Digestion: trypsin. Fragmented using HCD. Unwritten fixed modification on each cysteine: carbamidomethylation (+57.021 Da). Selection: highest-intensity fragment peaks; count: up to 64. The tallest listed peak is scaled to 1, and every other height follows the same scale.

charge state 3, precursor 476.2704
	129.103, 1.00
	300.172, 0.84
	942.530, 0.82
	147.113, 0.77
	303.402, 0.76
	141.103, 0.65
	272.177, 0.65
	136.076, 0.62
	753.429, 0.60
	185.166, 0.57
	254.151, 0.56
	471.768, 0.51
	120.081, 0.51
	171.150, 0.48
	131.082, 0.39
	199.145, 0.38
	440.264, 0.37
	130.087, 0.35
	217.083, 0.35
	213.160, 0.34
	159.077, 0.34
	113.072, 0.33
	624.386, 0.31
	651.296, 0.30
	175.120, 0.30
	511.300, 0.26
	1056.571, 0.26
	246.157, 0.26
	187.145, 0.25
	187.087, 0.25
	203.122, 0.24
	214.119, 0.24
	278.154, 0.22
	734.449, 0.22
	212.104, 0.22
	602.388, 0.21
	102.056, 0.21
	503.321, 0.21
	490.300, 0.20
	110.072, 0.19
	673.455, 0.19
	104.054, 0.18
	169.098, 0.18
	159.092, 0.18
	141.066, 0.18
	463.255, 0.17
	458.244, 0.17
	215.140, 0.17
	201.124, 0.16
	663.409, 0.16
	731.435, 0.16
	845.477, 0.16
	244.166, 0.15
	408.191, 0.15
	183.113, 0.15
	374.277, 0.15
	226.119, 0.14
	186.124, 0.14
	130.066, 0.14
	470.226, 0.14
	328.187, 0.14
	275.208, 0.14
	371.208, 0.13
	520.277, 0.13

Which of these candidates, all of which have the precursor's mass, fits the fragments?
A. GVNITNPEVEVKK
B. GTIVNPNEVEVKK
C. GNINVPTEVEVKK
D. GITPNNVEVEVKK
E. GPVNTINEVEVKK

B - GTIVNPNEVEVKK.

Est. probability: 0.99
Matched peaks: 102.06 is E immonium, 129.10 is y1-H2O, 130.09 is y1-NH3, 131.08 is a2, 141.07 is b2-H2O, 147.11 is y1, 159.08 is b2, 244.17 is a3, 254.15 is b3-H2O, 275.21 is y2, 328.19 is internal-VEV, 374.28 is y3, 463.26 is y8-NH3++, 471.77 is y8++, 503.32 is y4, 520.28 is y9-NH3++, 602.39 is y5, 731.44 is y6, 845.48 is y7, 942.53 is y8, 1056.57 is y9